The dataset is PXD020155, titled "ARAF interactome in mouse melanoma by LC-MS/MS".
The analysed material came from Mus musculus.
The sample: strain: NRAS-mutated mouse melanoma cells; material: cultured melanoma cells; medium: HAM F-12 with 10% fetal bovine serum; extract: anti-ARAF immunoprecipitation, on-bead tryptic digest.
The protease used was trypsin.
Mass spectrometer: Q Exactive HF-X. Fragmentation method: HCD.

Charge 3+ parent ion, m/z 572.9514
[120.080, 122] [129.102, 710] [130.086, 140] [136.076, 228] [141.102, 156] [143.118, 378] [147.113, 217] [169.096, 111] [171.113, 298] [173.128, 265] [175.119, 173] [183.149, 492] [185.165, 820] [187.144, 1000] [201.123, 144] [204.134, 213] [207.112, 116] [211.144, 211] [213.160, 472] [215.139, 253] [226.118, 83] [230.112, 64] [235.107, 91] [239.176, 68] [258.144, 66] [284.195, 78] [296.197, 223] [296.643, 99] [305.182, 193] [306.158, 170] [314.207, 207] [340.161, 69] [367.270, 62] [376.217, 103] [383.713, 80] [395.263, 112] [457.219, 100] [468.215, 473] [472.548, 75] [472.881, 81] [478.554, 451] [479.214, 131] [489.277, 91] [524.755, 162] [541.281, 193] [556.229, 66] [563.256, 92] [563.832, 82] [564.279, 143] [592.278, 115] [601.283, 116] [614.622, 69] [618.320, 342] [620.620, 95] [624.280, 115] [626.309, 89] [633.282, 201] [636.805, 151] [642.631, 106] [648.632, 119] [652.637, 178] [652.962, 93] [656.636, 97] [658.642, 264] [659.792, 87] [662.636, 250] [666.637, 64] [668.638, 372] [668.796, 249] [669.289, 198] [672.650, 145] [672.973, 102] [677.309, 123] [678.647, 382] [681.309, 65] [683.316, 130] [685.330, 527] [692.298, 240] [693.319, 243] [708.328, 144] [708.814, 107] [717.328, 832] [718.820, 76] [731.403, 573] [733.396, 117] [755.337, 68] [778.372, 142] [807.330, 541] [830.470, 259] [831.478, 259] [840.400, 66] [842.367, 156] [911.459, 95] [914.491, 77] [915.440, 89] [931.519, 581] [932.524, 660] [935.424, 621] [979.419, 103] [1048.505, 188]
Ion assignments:
y14^2	717.328
y1-H2O	129.102
y14-CH4SO^2	685.330
y14^3	478.554
a2	143.118
b2	171.113
y13^2	668.796
y1	147.113
y2	204.134
y12^2	633.282
y3	305.182
y8	842.367
y13-CH4SO^2	636.805
y14-H2O^2	708.328
y8-CH4SO	778.372
y1-NH3	130.086
y12-CH4SO^2	601.283
y12-H2O^2	624.280
y14-NH3^2	708.814
y9	979.419
y13-H2O^2	659.792
b3	284.195
y7	755.337
Possible sequences:
1. GLIPAGTQHSMM(+15.99)ATTGK, probability 0.60
2. GLIPAGTQHSM(+15.99)MATTGK, probability 0.40
Positional isomers that this scan does not fully resolve.
From protein: Protein PRRC2C (Prrc2c, Q3TLH4) | Protein positions: 2590-2606 | Observed mass: 1715.832 Da
Likely also present: VLTVINQTQK, 2+, precursor 572.34. Ions: b2 213.160, b3 314.207, y3 376.217, y5 618.320, y6 731.403, y7 830.470, y8 931.519